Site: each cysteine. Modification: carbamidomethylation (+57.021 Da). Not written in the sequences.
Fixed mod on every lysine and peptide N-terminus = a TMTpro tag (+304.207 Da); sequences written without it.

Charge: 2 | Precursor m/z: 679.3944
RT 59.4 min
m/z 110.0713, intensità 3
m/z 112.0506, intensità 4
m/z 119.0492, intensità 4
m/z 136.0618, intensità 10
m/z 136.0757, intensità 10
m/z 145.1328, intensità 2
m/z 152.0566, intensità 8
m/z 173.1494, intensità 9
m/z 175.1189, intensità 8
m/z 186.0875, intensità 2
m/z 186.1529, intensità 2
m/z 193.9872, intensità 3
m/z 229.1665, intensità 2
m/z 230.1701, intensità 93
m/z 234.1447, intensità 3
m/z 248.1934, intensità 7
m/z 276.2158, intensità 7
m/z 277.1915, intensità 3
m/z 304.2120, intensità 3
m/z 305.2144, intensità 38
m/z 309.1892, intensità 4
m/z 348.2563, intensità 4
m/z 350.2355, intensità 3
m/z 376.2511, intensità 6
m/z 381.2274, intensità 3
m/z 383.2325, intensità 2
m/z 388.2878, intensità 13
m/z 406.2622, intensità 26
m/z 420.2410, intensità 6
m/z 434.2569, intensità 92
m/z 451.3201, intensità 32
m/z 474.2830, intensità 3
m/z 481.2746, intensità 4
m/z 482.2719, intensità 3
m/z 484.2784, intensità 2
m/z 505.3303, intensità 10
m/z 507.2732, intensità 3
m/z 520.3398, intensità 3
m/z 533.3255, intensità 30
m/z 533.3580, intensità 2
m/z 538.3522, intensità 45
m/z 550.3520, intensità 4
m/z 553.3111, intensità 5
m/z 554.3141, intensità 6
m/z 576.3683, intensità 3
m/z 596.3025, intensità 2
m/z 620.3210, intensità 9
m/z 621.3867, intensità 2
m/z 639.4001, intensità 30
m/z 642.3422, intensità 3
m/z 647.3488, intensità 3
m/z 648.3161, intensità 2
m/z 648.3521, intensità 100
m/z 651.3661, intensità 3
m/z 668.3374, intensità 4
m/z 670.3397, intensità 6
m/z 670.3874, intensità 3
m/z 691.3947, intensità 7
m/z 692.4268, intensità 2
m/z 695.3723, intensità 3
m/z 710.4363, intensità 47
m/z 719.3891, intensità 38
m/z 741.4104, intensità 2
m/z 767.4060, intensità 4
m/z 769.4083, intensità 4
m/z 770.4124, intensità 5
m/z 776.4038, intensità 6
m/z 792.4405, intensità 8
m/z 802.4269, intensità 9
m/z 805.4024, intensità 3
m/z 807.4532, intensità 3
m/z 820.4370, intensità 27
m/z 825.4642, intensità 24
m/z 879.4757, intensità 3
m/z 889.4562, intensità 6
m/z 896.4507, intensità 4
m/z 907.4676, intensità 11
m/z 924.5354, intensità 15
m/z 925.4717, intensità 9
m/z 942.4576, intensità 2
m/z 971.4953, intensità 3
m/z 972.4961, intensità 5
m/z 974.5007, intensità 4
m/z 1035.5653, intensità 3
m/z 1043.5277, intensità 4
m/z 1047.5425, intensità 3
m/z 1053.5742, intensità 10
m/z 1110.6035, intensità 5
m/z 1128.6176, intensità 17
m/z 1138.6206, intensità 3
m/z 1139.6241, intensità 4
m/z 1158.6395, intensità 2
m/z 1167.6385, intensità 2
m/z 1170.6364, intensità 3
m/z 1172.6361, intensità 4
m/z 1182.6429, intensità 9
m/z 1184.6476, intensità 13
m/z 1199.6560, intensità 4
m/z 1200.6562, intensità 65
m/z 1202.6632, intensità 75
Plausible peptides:
* EVDATSK (confidence 0.99)
PTMs: only the fixed ones | Formula: C46[13C]14H102N10[15N]4O20 | Monoisotopic mass: 1356.7746 Da | Precursor mass error: -0.3 ppm | Bonds covered: 6 of 6 | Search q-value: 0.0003 | Precursor neutral mass: 1356.774 Da | Order not fixed by the main ion series: none
Interpreted peaks:
mz,ion
648.3521,b3
434.2569,b1
710.4363,y4
538.3522,y2
305.2144,intact tag
719.3891,b4
451.3201,y1
639.4001,y3
533.3255,b2
820.4370,b5
406.2622,a1
825.4642,y5
924.5354,y6
907.4676,b6
505.3303,a2
802.4269,b5-H2O
792.4405,a5
691.3947,a4
889.4562,b6-H2O
879.4757,a6
807.4532,y5-H2O
670.3874,precursor-H2O++
520.3398,y2-H2O
621.3867,y3-H2O
692.4268,y4-H2O

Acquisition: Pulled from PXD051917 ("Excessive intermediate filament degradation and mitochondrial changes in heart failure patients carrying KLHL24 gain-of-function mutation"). Sample from Homo sapiens. Proteins were digested with trypsin. Instrument: Orbitrap Exploris 480 (fragmentation by HCD).